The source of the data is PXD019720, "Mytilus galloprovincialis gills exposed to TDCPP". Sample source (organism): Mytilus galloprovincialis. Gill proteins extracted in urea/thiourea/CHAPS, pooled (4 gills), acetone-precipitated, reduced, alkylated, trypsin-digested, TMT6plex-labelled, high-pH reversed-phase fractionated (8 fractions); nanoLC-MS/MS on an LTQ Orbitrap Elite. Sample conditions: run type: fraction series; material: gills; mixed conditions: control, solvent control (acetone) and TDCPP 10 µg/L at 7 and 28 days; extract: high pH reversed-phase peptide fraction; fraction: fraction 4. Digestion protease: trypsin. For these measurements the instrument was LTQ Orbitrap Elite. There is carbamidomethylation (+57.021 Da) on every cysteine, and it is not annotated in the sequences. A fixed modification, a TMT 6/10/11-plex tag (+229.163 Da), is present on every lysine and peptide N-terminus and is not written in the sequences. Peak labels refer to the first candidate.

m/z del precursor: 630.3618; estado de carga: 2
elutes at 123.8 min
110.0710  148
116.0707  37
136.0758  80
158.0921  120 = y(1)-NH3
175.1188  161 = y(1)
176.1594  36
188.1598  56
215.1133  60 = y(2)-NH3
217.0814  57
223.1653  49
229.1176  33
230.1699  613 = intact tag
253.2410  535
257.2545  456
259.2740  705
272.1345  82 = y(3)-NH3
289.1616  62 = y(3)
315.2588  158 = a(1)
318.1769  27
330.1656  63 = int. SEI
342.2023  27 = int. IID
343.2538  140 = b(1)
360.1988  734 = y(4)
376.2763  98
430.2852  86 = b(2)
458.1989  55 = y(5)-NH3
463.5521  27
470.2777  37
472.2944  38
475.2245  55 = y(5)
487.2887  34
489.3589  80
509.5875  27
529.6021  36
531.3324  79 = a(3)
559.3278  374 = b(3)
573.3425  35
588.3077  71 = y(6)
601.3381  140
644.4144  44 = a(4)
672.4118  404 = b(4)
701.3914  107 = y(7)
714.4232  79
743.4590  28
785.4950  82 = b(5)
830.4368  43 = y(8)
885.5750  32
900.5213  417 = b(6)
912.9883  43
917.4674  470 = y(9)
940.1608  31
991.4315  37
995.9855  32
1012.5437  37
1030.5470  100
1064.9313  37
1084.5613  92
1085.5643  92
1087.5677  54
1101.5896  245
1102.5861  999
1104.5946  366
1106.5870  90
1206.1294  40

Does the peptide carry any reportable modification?
No, there is none to report.

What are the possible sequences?
ISEIIDAGGR
Match confidence: 99%

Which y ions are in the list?
y1, y3, y4, y5, y6, y7, y8 and y9.

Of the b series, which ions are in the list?
b1, b2, b3, b4, b5 and b6.

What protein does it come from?
Syntenin-1 (MGAL_10B005038, A0A8B6GFB3), residues 256 to 265.

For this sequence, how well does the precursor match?
The m/z should be 630.3615 in theory, so the error is +0.5 ppm.